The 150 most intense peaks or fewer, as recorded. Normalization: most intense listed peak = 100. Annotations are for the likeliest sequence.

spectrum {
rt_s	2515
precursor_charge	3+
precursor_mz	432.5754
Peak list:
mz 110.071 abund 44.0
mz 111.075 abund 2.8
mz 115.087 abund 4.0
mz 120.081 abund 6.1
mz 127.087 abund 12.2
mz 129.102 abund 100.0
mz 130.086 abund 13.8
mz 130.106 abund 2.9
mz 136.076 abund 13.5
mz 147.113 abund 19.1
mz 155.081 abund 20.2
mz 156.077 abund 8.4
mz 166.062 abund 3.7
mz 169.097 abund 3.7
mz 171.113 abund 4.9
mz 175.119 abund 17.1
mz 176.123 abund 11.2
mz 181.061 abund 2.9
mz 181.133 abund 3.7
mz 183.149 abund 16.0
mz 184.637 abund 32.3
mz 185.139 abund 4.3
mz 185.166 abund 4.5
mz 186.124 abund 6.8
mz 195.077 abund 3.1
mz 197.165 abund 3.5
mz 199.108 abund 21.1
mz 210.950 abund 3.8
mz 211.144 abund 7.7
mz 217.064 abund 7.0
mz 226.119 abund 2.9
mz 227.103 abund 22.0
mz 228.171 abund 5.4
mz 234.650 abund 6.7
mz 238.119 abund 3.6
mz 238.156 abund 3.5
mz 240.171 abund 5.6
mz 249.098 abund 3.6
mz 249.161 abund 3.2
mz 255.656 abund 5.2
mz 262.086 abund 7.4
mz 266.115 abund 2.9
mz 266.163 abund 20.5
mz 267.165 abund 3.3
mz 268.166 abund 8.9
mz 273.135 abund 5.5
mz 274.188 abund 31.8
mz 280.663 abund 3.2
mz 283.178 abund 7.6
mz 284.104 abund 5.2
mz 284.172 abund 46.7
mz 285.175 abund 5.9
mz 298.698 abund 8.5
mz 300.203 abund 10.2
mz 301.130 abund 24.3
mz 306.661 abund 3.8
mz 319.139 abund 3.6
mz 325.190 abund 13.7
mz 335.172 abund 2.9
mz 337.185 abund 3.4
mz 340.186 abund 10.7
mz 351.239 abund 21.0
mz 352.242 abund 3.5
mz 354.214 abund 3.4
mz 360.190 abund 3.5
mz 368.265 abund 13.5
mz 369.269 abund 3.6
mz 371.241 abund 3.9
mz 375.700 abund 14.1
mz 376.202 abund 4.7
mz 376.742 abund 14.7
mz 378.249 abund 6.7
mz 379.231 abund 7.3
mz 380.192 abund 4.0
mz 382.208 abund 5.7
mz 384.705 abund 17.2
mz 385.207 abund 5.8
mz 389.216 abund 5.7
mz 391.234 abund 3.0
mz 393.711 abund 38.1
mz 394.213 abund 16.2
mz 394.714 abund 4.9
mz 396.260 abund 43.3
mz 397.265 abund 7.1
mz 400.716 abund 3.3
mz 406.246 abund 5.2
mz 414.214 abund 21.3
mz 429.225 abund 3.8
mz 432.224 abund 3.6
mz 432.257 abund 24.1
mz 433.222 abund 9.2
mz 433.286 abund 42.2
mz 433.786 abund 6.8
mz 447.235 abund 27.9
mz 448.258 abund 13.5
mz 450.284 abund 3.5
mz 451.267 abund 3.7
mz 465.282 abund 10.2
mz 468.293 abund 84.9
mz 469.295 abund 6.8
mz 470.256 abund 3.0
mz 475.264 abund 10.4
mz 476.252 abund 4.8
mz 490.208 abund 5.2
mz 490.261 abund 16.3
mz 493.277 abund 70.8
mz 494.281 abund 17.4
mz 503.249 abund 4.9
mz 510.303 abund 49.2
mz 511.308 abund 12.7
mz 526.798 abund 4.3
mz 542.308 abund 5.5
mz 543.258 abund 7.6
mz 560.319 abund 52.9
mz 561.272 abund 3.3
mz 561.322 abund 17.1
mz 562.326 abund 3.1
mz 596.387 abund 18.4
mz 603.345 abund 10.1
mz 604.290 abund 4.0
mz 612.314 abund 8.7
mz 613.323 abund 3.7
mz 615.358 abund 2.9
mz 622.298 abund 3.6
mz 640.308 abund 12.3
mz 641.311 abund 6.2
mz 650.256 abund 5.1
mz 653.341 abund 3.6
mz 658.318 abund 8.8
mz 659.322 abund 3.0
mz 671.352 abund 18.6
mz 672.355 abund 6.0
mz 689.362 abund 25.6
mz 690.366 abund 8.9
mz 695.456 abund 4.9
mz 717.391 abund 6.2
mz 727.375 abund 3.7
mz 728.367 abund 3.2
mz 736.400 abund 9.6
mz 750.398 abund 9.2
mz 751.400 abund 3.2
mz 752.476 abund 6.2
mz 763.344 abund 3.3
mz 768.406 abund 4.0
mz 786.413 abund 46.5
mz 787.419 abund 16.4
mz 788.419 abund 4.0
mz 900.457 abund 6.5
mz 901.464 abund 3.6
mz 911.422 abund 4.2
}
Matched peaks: imm H at 110.07, imm H M+1 at 111.08, internal GP-CO at 127.09, y1-H2O at 129.10, y1-NH3 at 130.09, y1-H2O M+1 at 130.11, imm Y at 136.08, y1 at 147.11, internal GP at 155.08, b2-NH3 at 169.10, internal PI-CO at 183.15, b2 at 186.12, internal PE-CO at 199.11, internal PI at 211.14, internal PE at 227.10, b5++ at 255.66, y2-H2O at 266.16, y2-H2O M+1 at 267.17, internal GPI at 268.17, internal YH-CO at 273.14, y4++ at 280.66, b3 at 283.18, y2 at 284.17, y2 M+1 at 285.18, internal YH at 301.13, internal PEL at 340.19, b7-NH3++ at 360.19, a4 at 368.27, a4 M+1 at 369.27, b4-H2O at 378.25, b4-NH3 at 379.23, internal GPIN at 382.21, y6-H2O++ at 384.71, y6-H2O++ M+1 at 385.21, y6++ at 393.71, y6++ M+1 at 394.21, y6++ M+2 at 394.71, b4 at 396.26, b4 M+1 at 397.27, internal LYH at 414.21, y3-H2O at 429.23, y3 at 447.24, b5-NH3 at 493.28, b5-NH3 M+1 at 494.28, internal PELY at 503.25, b5 at 510.30, b5 M+1 at 511.31, y4-H2O at 542.31, internal ELYH at 543.26, y4 at 560.32, y4 M+1 at 561.32, y4 M+2 at 562.33, internal PELYH at 640.31, internal PELYH M+1 at 641.31, y5-H2O at 671.35, y5-H2O M+1 at 672.36, y5 at 689.36, y5 M+1 at 690.37, b7 at 736.40, y6-H2O at 768.41, y6 at 786.41, y6 M+1 at 787.42, y6 M+2 at 788.42, y7 at 900.46, y7 M+1 at 901.46
Assignment: KGPINPELYHK
Match probability: 0.99
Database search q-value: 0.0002
Precursor neutral mass: 1294.704 Da
Stretches of unproven order: K1-G2
Further peaks fit a co-eluting peptide: LGVKPPVR, 2+, precursor 433.28. Ions: b2 at 171.11, y1 at 175.12, y2 at 274.19, y3 at 371.24, y4 at 468.29, y5 at 596.39, y6 at 695.46, y7 at 752.48

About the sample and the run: Proteins were subjected to digestion with trypsin. Recorded with HCD fragmentation (instrument: Orbitrap Exploris 480).